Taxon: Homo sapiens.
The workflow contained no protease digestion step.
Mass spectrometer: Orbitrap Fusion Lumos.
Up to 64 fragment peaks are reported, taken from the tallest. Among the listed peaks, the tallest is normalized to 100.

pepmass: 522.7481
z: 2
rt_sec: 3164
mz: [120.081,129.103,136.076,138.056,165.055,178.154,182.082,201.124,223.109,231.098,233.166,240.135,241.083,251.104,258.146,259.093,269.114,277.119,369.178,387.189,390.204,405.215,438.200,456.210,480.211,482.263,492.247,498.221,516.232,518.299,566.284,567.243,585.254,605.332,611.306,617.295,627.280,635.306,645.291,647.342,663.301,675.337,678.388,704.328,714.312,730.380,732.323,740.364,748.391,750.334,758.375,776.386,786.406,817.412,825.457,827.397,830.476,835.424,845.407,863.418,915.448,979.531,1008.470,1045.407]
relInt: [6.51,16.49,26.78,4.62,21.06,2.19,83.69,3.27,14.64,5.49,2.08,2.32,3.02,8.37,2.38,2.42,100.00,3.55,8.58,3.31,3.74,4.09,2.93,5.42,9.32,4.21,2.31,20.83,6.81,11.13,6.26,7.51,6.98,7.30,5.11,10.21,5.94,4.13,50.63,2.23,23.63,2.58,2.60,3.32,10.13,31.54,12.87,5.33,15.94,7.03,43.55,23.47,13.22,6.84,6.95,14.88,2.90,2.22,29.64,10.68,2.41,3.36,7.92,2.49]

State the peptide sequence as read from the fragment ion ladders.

The precursor m/z of 522.7481 at charge 2+ translates to a neutral mass of 1043.482 Da.

y series read C-terminus first; origin at water plus a proton (19.018):
y1 182.082: +163.064 = Y
y2 269.114: +87.032 = S
y 786.406: +517.292 = a gap, not read here
y 915.448: +129.042 = E
End of the y ladder to MH+: 129.04 = E

Reading from the N-terminal end, the b series starts at a proton (1.007):
b2 259.093: +258.086 = a gap consistent with E + E
b3 387.189: +128.096 = K
b4 516.232: +129.043 = E
b5 663.301: +147.069 = F
b6 776.386: +113.085 = L/I
b7 863.418: +87.032 = S
Delta mass, final b ion to full peptide (MH+ minus water): 163.06 = Y

The peptide that matches is EEKEFISY, with a calculated mass of 1043.481 Da. Caveat: nothing in these steps tells L from I.

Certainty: high, 99%
Assignments:
ion	m/z
immonium F	120.081
immonium Y	136.076
y1	182.082
int. IS	201.124
a2	231.098
int. EK-H2O	240.135
b2-H2O	241.083
y2-H2O	251.104
int. EK	258.146
b2	259.093
y2	269.114
int. EF	277.119
b3-H2O	369.178
b3	387.189
int. EFI	390.204
int. KEF	405.215
b4-H2O	498.221
b4	516.232
int. KEFI	518.299
a5	635.306
b5-H2O	645.291
b5	663.301
a6	748.391
b6-H2O	758.375
b6	776.386
y6	786.406
a7	835.424
b7-H2O	845.407
b7	863.418
y7	915.448